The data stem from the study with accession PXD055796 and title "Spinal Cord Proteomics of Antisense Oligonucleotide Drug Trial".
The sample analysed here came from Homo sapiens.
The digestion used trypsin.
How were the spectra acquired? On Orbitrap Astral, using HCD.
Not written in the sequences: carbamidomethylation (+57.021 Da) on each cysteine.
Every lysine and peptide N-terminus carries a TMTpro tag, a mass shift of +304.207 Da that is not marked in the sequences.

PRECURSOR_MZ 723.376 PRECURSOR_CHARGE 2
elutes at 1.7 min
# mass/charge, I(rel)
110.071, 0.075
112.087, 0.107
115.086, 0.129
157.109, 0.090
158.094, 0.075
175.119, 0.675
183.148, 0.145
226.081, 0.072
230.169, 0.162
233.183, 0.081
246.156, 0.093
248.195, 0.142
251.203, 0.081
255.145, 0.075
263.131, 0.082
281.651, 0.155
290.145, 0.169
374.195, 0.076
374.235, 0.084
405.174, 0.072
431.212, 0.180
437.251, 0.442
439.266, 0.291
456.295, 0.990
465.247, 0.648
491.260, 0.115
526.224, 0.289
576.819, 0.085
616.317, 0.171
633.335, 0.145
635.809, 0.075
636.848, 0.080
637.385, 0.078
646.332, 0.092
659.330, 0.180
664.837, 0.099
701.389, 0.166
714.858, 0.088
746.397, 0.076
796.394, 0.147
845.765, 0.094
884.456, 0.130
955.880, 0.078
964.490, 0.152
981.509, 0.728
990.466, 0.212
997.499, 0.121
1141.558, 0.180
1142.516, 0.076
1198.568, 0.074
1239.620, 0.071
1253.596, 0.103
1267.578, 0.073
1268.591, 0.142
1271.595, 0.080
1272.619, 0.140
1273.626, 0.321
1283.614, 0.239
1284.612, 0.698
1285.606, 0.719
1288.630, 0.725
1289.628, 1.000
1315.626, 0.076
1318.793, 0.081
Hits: {"CPANNEPIAR": "99%"}
Molecular formula: C54[13C]7H101N17[15N]2O19S
Share of listed intensity explained: 40%
Bond coverage: 6 of 9
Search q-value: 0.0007
Taxon: Homo sapiens
Measured neutral mass: 1444.737 Da
Peptide ends: one end was not made by the enzyme
What each peak is: Imm-R-NH3 = 112.087, y1-H2O = 157.109, y1-NH3 = 158.094, y1 = 175.119, y2 = 246.156, a1 = 437.251, y4-NH3 = 439.266, y4 = 456.295, b1 = 465.247, y9^2 = 491.260, int(PANNE) = 526.224, b3 = 633.335, parent-NH3^2 = 714.858, y7-NH3 = 796.394, y8 = 884.456, y9-NH3 = 964.490, y9 = 981.509, b6 = 990.466